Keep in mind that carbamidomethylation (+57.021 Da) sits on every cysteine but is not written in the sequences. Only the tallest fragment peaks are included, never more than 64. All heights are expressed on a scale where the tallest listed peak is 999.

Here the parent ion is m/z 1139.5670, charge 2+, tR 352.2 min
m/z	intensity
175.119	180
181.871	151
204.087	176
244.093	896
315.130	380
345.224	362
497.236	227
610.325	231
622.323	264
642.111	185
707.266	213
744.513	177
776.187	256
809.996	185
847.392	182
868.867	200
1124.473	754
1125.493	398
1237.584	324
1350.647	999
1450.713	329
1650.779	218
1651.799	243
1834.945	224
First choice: TVNEALNSVLIEEEDYNGLR, probability 90%
Modified residues: none | Chemical formula: C97H156N26O37 | Explained intensity: 65% | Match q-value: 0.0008 | Stretches of unproven order: T1-E4, A5-L6, N7-V9, E12-D15, Y16-N17, G18-L19
Ion assignments: [(1350.647, "y11"), (244.093, "internal-NE"), (1124.473, "y9"), (315.130, "internal-NEA"), (345.224, "y3"), (1237.584, "y10"), (622.323, "y5"), (610.325, "b6-H2O"), (497.236, "b5-H2O"), (1834.945, "y16"), (1650.779, "y14"), (175.119, "y1")]

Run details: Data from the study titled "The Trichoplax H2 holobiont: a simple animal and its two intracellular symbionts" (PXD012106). The biological material was derived from Trichoplax sp. H2. Sample details: material: whole animals. Proteins were digested with trypsin. MS/MS on Q Exactive, fragmentation by HCD.